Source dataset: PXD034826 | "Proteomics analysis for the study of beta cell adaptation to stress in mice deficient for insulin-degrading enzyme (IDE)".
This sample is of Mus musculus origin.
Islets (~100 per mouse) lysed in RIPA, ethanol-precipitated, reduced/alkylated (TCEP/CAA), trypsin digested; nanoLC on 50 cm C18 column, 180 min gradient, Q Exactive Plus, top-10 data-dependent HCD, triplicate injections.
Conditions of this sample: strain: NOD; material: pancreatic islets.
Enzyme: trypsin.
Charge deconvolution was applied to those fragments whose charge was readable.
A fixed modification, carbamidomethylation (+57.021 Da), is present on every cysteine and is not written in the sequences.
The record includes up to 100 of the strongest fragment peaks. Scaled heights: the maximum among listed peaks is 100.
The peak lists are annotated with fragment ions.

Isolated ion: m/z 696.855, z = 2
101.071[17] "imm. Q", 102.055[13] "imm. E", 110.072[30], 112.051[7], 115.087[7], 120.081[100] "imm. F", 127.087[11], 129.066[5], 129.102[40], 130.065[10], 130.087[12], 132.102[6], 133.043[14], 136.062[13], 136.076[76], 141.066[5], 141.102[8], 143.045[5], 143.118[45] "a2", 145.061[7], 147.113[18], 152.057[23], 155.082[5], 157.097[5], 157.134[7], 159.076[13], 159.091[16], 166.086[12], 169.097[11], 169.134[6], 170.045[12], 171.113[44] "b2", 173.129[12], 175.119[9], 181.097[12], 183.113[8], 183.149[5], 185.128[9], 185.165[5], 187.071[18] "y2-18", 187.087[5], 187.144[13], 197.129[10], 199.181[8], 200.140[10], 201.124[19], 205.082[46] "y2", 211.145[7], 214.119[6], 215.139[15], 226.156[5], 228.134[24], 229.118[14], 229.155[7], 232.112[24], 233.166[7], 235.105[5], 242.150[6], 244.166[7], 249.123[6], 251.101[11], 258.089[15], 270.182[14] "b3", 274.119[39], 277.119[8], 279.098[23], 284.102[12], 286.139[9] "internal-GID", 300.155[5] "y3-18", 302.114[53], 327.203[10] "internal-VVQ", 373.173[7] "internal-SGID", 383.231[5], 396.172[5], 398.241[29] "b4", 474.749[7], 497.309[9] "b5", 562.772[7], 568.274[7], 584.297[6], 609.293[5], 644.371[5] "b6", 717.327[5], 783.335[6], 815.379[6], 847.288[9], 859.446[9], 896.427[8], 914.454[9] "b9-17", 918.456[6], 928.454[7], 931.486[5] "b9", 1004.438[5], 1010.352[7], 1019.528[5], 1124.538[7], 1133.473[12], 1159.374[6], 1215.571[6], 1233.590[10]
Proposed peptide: AVVQVFEGTSGIDA 99%
Chemical formula: C61H97N15O22 | Bond coverage: 7 of 13 | Source protein: V-type proton ATPase subunit B, brain isoform (Atp6v1b2, P62814) | Residues: 94-107 | Protein's organism: Mus musculus | Neutral mass: 1391.695 Da | Cleavage: one end was not made by the enzyme | Residues whose order the peaks leave open: A1-V2, E7-T9, S10-I12, D13-A14